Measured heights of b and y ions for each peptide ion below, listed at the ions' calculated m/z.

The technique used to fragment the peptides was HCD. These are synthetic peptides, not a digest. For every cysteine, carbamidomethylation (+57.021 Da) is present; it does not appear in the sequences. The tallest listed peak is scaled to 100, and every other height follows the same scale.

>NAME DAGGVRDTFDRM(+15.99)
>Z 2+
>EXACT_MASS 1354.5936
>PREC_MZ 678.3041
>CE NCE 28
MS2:
166.053  16 y_1
187.071  3 b_2
301.114  3 b_4
322.154  29 y_2
400.183  3 b_5
556.284  5 b_6
585.272  5 y_10 2+
595.781  24 b_11 2+
620.791  100 y_11 2+
671.311  22 b_7
685.297  14 y_5
800.324  4 y_6
919.427  5 b_9
1034.454  34 b_10
1190.555  2 b_11
//

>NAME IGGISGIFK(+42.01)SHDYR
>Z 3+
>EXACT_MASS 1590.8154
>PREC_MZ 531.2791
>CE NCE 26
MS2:
171.113  9 b_2
175.119  1 y_1
228.134  9 b_3
338.182  18 y_2
341.218  3 b_4
424.206  2 y_6 2+
453.209  2 y_3
485.272  2 b_6
497.741  8 y_7 2+
554.283  3 y_8 2+
582.793  17 y_9 2+
590.268  3 y_4
626.309  62 y_10 2+
677.300  10 y_5
682.852  6 y_11 2+
711.362  32 y_12 2+
739.873  100 y_13 2+
847.406  6 y_6
994.474  11 y_7
1164.580  3 y_9
1251.612  2 y_10
//

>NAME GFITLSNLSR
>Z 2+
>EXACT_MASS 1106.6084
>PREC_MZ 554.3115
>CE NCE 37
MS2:
175.119  14 y_1
205.097  30 b_2
262.151  7 y_2
318.181  9 b_3
375.235  5 y_3
419.229  7 b_4
489.278  15 y_4
576.310  72 y_5
689.394  48 y_6
790.442  100 y_7
903.526  19 y_8
//

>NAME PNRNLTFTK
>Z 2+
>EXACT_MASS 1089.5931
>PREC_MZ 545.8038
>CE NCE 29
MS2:
147.113  76 y_1
248.160  90 y_2
298.169  7 b_5 2+
348.693  13 b_6 2+
368.204  6 b_3
395.229  30 y_3
422.227  17 b_7 2+
472.751  21 b_8 2+
482.247  7 b_4
496.277  11 y_4
497.277  7 y_8 2+
595.331  23 b_5
696.379  57 b_6
843.447  100 b_7
879.505  4 y_7
944.495  52 b_8
//

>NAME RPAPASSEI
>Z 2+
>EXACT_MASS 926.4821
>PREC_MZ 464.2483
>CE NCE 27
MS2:
132.102  42 y_1
211.629  4 b_4 2+
247.148  4 b_5 2+
254.161  9 b_2
261.145  3 y_2
325.198  7 b_3
334.180  1 b_7 2+
348.177  2 y_3
398.701  2 b_8 2+
493.288  16 b_5
580.320  27 b_6
603.298  3 y_6
667.352  45 b_7
796.395  100 b_8
//

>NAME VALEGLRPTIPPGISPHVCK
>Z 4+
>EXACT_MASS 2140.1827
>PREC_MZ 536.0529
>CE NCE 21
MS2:
171.113  33 b_2
284.197  7 b_3
320.665  3 y_5 2+
364.181  2 y_6 2+
364.527  14 y_10 3+
370.227  3 b_7 2+
413.239  5 b_4
469.277  1 b_9 2+
497.761  5 y_9 2+
520.289  4 y_14 3+
525.819  2 b_10 2+
546.287  76 y_10 2+
557.984  3 y_15 3+
576.991  33 y_16 3+
620.005  37 y_17 3+
640.324  4 y_5
651.382  1 b_13 2+
657.700  100 y_18 3+
681.379  36 y_19 3+
701.879  5 y_13 2+
727.356  3 y_6
864.983  3 y_16 2+
897.461  2 y_8
929.504  1 y_17 2+
994.514  6 y_9
1050.631  4 b_10
1091.567  1 y_10
//

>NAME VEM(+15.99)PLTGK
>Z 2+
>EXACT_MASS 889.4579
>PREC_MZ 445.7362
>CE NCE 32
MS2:
147.113  7 y_1
204.134  15 y_2
229.118  38 b_2
258.163  4 y_5 2+
305.182  50 y_3
331.681  4 y_6 2+
376.154  7 b_3
418.266  12 y_4
515.319  100 y_5
662.354  39 y_6
791.397  21 y_7
//

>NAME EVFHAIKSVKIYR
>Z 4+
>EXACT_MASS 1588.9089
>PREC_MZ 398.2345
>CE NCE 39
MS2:
175.119  73 y_1
226.137  2 y_3 2+
290.184  11 y_4 2+
338.182  100 y_2
339.719  4 y_5 2+
383.235  13 y_6 2+
405.584  30 y_10 3+
447.282  20 y_7 2+
451.266  87 y_3
454.607  2 y_11 3+
503.824  4 y_8 2+
539.343  11 y_9 2+
579.361  49 y_4
607.872  3 y_10 2+
678.430  14 y_5
765.462  35 y_6
893.557  14 y_7
1006.641  4 y_8
1077.678  3 y_9
//